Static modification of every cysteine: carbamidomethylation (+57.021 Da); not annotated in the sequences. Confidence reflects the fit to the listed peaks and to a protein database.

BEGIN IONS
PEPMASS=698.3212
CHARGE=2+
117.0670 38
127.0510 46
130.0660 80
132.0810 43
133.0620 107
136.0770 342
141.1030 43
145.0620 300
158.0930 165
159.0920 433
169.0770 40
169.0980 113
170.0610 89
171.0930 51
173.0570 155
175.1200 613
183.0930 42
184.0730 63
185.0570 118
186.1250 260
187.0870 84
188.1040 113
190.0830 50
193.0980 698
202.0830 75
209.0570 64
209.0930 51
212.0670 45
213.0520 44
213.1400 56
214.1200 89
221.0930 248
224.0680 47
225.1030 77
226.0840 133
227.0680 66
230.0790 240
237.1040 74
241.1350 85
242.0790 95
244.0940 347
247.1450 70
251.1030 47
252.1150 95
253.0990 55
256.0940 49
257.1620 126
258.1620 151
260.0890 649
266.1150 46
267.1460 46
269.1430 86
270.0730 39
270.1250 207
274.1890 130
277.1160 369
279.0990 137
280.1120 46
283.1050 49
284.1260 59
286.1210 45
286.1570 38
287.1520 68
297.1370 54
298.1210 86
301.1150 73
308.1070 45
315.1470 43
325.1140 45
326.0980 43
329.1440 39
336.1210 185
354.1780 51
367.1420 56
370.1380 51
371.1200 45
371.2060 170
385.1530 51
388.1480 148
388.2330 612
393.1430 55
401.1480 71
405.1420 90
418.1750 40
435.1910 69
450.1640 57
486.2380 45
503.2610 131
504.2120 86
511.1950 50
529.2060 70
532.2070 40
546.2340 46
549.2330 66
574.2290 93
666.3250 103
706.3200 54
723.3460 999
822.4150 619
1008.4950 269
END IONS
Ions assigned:
mz,ion
117.0670,a2
127.0510,b2-H2O
136.0770,imm. Y
145.0620,b2
158.0930,y1-NH3
159.0920,imm. W
173.0570,GD internal
175.1200,y1
186.1250,NV-CO internal
193.0980,GY-CO internal
202.0830,DN-CO internal
214.1200,NV internal
221.0930,GY internal
230.0790,DN internal
242.0790,b3-H2O
244.0940,DQ internal
251.1030,YD-CO internal
257.1620,y2-NH3
258.1620,WV-CO internal
260.0890,b3
274.1890,y2
279.0990,YD internal
286.1570,WV internal
287.1520,QW-CO internal
301.1150,GDQ internal
315.1470,QW internal
336.1210,GYD internal
370.1380,b4-H2O
371.1200,b4-NH3
371.2060,y3-NH3
388.1480,b4
388.2330,y3
393.1430,YDN internal
435.1910,VGYD internal
450.1640,GYDN internal
486.2380,y4-NH3
503.2610,y4
546.2340,a5
574.2290,b5
666.3250,y5
706.3200,y6-NH3
723.3460,y6
822.4150,y7
1008.4950,y8
Potential peptides:
1. SGDQWVGYDNVR | almost certain, 99%
Modified residues: none | Formula: C60H86N18O21 | Monoisotopic mass: 1394.6215 Da | Error: +4.6 ppm | Bonds covered: 10 of 11 | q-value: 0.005 | Measured neutral mass: 1394.628 Da | Termini: one end was not made by the enzyme

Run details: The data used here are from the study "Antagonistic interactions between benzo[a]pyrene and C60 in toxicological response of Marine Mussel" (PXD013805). The material is from Mytilus galloprovincialis. Conditions of this sample: material: digestive gland. Protease: trypsin. Analysis was carried out on LTQ Orbitrap Velos.